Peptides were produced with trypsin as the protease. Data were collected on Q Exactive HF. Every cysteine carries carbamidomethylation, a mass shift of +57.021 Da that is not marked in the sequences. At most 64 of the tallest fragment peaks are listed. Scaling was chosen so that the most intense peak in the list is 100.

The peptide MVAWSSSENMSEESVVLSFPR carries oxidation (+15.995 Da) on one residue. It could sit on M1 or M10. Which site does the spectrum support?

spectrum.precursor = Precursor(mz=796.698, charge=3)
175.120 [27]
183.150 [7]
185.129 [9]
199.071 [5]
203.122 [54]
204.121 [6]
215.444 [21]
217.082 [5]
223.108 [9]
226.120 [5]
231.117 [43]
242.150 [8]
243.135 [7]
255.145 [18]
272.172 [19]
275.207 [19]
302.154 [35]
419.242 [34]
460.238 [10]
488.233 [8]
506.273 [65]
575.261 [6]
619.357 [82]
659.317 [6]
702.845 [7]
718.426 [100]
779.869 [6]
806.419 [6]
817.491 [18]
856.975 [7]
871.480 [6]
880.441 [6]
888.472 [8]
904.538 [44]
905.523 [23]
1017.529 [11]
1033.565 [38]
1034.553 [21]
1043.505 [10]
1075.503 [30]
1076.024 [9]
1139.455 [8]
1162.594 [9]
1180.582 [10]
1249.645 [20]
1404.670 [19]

The location is M10: MVAWSSSENM(ox)SEESVVLSFPR. The modification must be on M10, not on M1, to fit b2 at 231.117, b3 at 302.154 and b4 at 488.233.

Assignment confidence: very high, 99%
Annotation:
- 175.12: y1
- 199.07: internal SE-H2O
- 203.12: a2
- 217.08: internal SE
- 231.12: b2
- 255.15: y2-NH3
- 272.17: y2
- 302.15: b3
- 419.24: y3
- 460.24: a4
- 488.23: b4
- 506.27: y4
- 575.26: b5
- 619.36: y5
- 718.43: y6
- 817.49: y7
- 904.54: y8
- 1033.57: y9
- 1139.46: b10
- 1249.65: y11